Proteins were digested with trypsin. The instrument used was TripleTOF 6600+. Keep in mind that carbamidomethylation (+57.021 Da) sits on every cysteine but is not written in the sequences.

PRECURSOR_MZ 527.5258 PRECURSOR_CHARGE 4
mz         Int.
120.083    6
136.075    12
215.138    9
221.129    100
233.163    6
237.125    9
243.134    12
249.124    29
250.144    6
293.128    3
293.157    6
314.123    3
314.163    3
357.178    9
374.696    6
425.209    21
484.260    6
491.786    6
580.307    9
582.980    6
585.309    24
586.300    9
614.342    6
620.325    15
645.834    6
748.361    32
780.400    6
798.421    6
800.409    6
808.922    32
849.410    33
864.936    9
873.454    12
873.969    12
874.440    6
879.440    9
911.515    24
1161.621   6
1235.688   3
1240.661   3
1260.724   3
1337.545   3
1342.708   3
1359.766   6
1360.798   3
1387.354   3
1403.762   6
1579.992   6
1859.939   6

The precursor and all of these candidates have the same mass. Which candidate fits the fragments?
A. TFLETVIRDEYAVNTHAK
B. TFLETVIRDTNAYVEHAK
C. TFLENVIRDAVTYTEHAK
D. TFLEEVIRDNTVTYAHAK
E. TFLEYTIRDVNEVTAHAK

C; TFLENVIRDAVTYTEHAK. The matched b and y ions number 4 for A, 6 for B, 12 for C, 4 for D and 4 for E.

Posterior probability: 0.99
Annotation: Imm-F at 120.083; Imm-Y at 136.075; int LE-CO at 215.138; a2 at 221.129; int LE at 243.134; b2 at 249.124; y5++ at 293.157; int LEN at 357.178; y7++ at 425.209; y4 at 484.260; b10++ at 580.307; y5 at 585.309; y16+++ at 620.325; y11++ at 645.834; y6 at 748.361; b7-NH3 at 800.409; y14++ at 808.922; y7 at 849.410; y15-NH3++ at 864.936; y15++ at 873.454; b11-H2O at 1240.661; b12-NH3 at 1342.708